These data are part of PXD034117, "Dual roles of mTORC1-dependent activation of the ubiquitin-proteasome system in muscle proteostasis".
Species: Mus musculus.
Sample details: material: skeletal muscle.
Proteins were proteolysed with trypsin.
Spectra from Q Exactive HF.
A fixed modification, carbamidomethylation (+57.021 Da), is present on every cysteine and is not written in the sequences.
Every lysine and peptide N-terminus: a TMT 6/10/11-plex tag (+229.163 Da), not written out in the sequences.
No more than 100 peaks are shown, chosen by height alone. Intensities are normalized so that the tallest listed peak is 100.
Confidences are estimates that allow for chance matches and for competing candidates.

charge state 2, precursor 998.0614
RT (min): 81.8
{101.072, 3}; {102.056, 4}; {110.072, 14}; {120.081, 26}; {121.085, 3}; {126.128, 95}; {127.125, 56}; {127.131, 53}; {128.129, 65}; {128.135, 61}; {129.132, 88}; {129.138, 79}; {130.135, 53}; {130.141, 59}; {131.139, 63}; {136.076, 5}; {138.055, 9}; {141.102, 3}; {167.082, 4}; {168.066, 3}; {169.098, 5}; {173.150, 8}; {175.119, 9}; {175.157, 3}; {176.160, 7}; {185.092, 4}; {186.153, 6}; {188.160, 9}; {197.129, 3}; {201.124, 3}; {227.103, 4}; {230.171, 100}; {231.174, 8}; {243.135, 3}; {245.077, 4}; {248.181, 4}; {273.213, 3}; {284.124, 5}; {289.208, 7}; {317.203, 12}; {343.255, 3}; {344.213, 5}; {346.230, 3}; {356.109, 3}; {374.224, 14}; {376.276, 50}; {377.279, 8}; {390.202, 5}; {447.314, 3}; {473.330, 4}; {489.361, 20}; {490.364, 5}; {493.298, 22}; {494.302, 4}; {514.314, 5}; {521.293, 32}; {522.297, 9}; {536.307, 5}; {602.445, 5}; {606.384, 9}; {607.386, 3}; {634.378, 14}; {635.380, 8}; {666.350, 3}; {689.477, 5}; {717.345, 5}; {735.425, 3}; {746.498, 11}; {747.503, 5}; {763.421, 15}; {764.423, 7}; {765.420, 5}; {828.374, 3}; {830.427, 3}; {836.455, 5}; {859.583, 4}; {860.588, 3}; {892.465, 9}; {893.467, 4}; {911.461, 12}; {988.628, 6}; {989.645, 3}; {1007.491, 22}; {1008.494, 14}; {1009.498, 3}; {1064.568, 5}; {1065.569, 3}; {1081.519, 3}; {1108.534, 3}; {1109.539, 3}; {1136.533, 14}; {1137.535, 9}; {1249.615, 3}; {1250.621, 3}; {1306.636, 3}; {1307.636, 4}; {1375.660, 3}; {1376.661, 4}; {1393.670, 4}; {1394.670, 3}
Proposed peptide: SGFIEEDELGSILK
Certainty: firm, 99%
Modifications: only the fixed ones
Monoisotopic mass: 1994.0978 Da
Backbone bonds with an ion: 13 of 13
What each peak is:
376.28 y1
489.36 y2
602.45 y3
689.48 y4
746.50 y5
859.58 y6
988.63 y7
317.20 b1
374.22 b2
521.29 b3
634.38 b4
763.42 b5
892.47 b6
1007.49 b7
1136.53 b8
1249.62 b9
1306.64 b10
1393.67 b11
1375.66 b11-H2O
289.21 a1
346.23 a2
493.30 a3
606.38 a4
735.43 a5
1108.53 a8
201.12 SI internal
243.14 IE internal
245.08 ED internal
390.20 FIE internal
102.06 imm. E
120.08 imm. F
230.17 tag ion
126.13 reporter
127.13 reporter
127.13 reporter
128.13 reporter
128.14 reporter
129.13 reporter
129.14 reporter
130.14 reporter
130.14 reporter
131.14 reporter
121.09 imm. F iso1
231.17 tag ion iso1
377.28 y1 iso1
490.36 y2 iso1
494.30 a3 iso1
522.30 b3 iso1
607.39 a4 iso1
635.38 b4 iso1
747.50 y5 iso1
764.42 b5 iso1
765.42 b5 iso2
860.59 y6 iso1
893.47 b6 iso1
1008.49 b7 iso1
1009.50 b7 iso2
1109.54 a8 iso1
1137.54 b8 iso1
1250.62 b9 iso1
1307.64 b10 iso1
1376.66 b11-H2O iso1
1394.67 b11 iso1